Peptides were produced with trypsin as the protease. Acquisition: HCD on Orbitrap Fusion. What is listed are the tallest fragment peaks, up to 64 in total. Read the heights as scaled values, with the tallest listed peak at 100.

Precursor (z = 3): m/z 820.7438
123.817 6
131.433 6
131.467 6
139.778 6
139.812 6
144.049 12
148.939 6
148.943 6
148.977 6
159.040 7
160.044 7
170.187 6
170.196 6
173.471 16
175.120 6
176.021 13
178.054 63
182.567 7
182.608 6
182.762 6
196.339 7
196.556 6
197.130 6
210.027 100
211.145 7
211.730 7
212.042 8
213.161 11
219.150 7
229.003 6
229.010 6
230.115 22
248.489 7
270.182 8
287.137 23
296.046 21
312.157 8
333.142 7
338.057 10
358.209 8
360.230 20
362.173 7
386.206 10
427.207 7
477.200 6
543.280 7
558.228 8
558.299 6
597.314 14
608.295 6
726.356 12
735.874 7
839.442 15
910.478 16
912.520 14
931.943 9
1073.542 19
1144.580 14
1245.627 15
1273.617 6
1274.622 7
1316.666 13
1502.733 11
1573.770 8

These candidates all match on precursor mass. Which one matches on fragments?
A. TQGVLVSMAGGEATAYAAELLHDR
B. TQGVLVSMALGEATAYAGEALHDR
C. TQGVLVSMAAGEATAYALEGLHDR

TQGVLVSMAAGEATAYALEGLHDR, choice C.

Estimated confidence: 99%
Peak assignments:
| m/z | ion |
|---|---|
| 175.120 | y1 |
| 427.207 | y3 |
| 597.314 | y5 |
| 726.356 | y6 |
| 839.442 | y7 |
| 910.478 | y8 |
| 1073.542 | y9 |
| 1245.627 | y11 |
| 1502.733 | y14 |
| 1573.770 | y15 |
| 931.943 | y18++ |
| 230.115 | b2 |
| 287.137 | b3 |
| 386.206 | b4 |
| 1144.580 | b12 |
| 1316.666 | b14 |
| 358.209 | a4 |
| 270.182 | internal GVL |